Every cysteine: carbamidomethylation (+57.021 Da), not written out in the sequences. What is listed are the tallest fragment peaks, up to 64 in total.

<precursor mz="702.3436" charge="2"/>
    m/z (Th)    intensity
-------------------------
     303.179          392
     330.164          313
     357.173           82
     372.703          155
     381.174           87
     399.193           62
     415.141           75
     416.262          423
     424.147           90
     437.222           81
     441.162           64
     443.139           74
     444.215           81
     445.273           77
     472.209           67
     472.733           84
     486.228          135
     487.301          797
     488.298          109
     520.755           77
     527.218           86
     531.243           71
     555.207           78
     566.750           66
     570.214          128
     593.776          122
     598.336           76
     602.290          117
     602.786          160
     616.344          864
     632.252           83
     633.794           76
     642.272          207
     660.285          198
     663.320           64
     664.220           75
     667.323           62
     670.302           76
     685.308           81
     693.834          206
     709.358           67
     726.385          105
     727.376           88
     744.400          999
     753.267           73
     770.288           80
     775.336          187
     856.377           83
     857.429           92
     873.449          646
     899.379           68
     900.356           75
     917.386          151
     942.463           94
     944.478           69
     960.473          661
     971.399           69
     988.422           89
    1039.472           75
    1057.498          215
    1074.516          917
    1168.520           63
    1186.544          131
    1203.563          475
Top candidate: SLENSEQEAIQR
Probability: 99%
Could also be: none in contention
Elemental formula: C56H94N18O24 | Precursor error: +2.7 ppm | Residues the ladder does not order: S1-L2, Q11-R12
Peaks accounted for: y_6 (744.400), y_9 (1074.516), y_5 (616.344), y_4 (487.301), y_8 (960.473), y_7 (873.449), y_10 (1203.563), y_3 (416.262), y_2 (303.179), b_3 (330.164), y_9-NH3 (1057.498), b_6-H2O (642.272), prec-NH3++ (693.834), b_6 (660.285), y_6++ (372.703), b_8 (917.386), y_10-NH3 (1186.544), y_10-NH3++ (593.776), y_10++ (602.290), y_6-H2O (726.385), y_8-H2O (942.463), b_9 (988.422), y_6-NH3 (727.376), y_7++ (437.222), b_4 (444.215), y_5-H2O (598.336), b_8-NH3 (900.356), b_5 (531.243), b_9-NH3 (971.399), b_8-H2O (899.379)

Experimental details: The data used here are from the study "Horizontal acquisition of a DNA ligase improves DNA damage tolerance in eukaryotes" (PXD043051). In terms of species, the sample is from Adineta vaga. Sample conditions: material: whole animal soluble protein extract. Digestion was done with trypsin. Data acquired on timsTOF Pro.